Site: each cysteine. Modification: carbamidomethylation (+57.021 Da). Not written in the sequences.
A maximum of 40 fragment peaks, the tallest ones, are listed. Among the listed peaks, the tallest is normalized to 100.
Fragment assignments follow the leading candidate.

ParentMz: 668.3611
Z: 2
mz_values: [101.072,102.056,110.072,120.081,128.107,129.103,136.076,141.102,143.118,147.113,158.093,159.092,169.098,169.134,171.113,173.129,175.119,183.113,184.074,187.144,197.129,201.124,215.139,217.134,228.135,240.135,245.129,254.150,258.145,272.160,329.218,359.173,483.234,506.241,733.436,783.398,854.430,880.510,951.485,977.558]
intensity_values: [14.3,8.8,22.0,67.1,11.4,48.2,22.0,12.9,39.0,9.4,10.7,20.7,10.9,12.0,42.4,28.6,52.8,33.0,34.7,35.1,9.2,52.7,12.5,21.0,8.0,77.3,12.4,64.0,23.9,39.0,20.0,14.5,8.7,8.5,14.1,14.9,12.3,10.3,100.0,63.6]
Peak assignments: [(175.119, "y1"), (783.398, "y5"), (854.430, "y6"), (951.485, "y7"), (171.113, "b2"), (272.160, "b3"), (158.093, "y1-NH3"), (254.150, "b3-H2O"), (143.118, "a2"), (141.102, "internal PA-CO"), (169.098, "internal PA"), (173.129, "internal VT-CO"), (183.113, "internal VT-H2O"), (187.144, "internal TI-CO"), (197.129, "internal TI-H2O"), (201.124, "internal VT"), (215.139, "internal TI"), (483.234, "internal PAWQ"), (101.072, "imm. Q"), (120.081, "imm. F"), (159.092, "imm. W")]
Peptide call: AVTIPAWQFFR [very strong, 99%]
Formula: C66H94N16O14
Theoretical neutral mass: 1334.7135 Da
Precursor error: -4.4 ppm
Share of listed intensity explained: 61%
Observed mass: 1334.708 Da
Residues whose order the peaks leave open: A1-V2, W7-F10

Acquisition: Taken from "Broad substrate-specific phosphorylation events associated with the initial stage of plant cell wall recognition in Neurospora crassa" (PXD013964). Species sampled: Neurospora crassa. The sample: strain: FGSC 2489; genotype: wild type; medium: Vogel's salts, pre-grown on 2% sucrose; treatment: D-galacturonic acid + L-rhamnose; dose: 1 mM each; time: 2 minute. Enzyme: trypsin. The instrument in this experiment was Q Exactive.